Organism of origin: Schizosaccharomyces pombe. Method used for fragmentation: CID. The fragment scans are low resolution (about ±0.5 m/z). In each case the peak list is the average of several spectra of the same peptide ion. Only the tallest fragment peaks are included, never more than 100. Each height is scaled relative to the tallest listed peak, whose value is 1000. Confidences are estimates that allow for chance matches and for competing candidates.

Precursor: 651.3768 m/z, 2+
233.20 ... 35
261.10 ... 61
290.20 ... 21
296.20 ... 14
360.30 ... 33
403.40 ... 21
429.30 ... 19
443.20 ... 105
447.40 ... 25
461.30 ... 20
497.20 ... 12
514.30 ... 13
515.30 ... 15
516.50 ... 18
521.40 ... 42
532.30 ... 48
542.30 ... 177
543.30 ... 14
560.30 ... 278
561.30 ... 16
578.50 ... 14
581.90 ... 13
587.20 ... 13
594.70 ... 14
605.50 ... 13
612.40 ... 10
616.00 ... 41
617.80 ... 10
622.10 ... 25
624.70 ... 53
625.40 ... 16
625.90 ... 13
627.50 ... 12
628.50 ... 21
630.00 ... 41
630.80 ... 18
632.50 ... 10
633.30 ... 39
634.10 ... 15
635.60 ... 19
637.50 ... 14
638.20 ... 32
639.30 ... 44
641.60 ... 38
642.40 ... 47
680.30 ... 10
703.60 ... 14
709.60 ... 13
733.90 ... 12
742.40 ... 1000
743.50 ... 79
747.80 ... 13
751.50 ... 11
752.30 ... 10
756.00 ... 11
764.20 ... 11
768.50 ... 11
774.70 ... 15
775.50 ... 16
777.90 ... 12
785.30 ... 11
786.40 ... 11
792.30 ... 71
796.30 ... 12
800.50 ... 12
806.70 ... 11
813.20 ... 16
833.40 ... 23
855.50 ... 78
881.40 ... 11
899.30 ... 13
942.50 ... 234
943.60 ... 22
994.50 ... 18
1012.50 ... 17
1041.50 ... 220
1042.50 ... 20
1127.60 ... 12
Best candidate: LFVSLPELIDR [0.99]
Chemical formula: C61H100N14O17; Cleavages seen: 6 of 10; Organism: Schizosaccharomyces pombe; Residues the ladder does not order: L1-F2, P6-L8, D10-R11
Annotation: 290.20 [y2], 403.40 [y3], 742.40 [y6], 855.50 [y7], 942.50 [y8], 1041.50 [y9], 521.40 [y9^2], 261.10 [b2], 360.30 [b3], 447.40 [b4], 560.30 [b5], 542.30 [b5-H2O], 639.30 [b6-H2O], 233.20 [a2], 532.30 [a5], 642.40 [precursor-H2O^2], 543.30 [b5-H2O M+1], 561.30 [b5 M+1], 743.50 [y6 M+1], 943.60 [y8 M+1], 1042.50 [y9 M+1]